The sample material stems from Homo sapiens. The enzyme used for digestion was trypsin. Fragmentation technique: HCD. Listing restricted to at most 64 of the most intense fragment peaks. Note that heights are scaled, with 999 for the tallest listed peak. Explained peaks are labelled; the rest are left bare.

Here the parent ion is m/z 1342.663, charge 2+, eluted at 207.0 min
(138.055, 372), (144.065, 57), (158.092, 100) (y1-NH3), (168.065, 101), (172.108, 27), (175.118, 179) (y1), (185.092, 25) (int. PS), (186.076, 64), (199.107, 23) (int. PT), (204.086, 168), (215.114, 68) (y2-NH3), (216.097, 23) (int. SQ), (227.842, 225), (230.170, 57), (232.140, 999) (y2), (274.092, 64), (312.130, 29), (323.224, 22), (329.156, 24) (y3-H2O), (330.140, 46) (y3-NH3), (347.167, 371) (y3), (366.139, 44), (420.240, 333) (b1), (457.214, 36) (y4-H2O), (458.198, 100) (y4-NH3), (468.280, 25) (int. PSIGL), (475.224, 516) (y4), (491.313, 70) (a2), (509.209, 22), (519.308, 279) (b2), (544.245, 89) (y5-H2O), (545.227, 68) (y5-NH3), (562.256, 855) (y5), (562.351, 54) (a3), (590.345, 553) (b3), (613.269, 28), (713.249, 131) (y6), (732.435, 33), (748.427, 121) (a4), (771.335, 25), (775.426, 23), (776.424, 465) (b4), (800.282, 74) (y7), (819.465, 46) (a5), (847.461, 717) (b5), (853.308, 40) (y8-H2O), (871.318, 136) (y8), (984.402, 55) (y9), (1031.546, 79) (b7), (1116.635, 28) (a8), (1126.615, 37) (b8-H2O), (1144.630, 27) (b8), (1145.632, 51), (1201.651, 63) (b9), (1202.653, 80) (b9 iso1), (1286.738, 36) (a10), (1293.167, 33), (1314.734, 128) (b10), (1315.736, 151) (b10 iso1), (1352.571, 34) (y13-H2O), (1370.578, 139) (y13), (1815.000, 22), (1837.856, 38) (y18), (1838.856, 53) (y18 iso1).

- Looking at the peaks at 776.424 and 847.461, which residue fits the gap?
  The separation is 71.037, consistent with alanine (A) at residue mass 71.037.

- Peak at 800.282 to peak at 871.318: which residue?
  Here the gap is 71.036, a match for alanine (A) with its residue mass of 71.037.

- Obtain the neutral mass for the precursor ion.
  Result 2683.311 Da; calc: (m/z − 1.00728) × 2.

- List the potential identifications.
  1. (+304.21)-DVAWAPSIGLPTSTIASC(+47.98)SQDGR - very likely

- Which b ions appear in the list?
  b1, b2, b3, b4, b5, b7, b8, b9 and b10.

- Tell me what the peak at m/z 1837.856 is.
  The identity of the m/z 1837.856 peak is y18: the last 18 residues (PSIGLPTSTIASCSQDGR), charge 1+.

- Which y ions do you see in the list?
  y1, y2, y3, y4, y5, y6, y7, y8, y9, y13 and y18.